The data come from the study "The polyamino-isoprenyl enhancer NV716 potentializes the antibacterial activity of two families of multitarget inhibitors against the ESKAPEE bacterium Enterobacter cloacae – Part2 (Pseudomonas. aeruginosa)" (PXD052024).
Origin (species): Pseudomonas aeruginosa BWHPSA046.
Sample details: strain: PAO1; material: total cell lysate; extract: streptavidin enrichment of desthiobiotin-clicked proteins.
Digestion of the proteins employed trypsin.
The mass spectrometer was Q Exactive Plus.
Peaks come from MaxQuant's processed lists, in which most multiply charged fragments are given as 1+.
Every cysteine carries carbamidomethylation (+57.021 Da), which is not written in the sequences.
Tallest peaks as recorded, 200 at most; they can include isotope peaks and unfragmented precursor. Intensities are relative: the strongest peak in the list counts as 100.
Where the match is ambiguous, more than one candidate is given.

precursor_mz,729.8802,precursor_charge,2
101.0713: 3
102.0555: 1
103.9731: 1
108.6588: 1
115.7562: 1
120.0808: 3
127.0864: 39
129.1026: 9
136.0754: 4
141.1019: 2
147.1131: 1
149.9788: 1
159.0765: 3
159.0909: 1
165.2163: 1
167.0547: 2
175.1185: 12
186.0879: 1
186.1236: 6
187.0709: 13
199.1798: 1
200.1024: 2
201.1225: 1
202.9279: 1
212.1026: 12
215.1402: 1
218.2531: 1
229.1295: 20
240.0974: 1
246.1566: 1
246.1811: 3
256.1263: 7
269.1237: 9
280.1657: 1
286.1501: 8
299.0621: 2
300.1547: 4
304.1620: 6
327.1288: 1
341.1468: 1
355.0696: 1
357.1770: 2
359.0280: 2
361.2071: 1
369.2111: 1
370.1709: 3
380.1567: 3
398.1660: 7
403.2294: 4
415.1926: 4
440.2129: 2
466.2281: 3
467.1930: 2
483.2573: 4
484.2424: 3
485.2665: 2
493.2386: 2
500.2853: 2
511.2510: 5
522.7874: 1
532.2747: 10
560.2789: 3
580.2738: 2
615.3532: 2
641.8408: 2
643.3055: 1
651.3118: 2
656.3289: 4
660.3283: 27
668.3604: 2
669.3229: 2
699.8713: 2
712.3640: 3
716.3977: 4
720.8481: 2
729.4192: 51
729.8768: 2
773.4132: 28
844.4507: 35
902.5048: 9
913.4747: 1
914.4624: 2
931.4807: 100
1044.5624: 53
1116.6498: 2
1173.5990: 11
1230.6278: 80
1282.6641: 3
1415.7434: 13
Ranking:
#1 GK(carb)GELSAIQEVER (confidence 0.90)
PTMs: carbamylation on K2; Chemical formula: C60H103N19O23; Calculated mass: 1457.7474 Da; Explained intensity: 66%; From protein: Orotate phosphoribosyltransferase (pyrE, P50587); Protein positions: 160-172; Protein's organism: Pseudomonas aeruginosa; Stretches of unproven order: G1-K2
Assigned peaks:
931.4807: y8
1230.6278: y11
1044.5624: y9
844.4507: y7
773.4132: y6
660.3283: y5
229.1295: b2
187.0709: GE internal
212.1026: b2-NH3
175.1185: y1
1173.5990: y10
532.2747: y4
269.1237: b3-NH3
286.1501: b3
398.1660: b4-NH3
304.1620: y2
511.2510: b5-NH3
300.1547: GEL internal
403.2294: y3
415.1926: b4
101.0713: Imm-Q
159.0765: SA internal
357.1770: QEV internal
914.4624: y8-NH3
729.8768: precursor(2+)
669.3229: b7-NH3
522.7874: y9(2+)
201.1225: LS internal
913.4747: y8-H2O
643.3055: y5-NH3
102.0555: Imm-E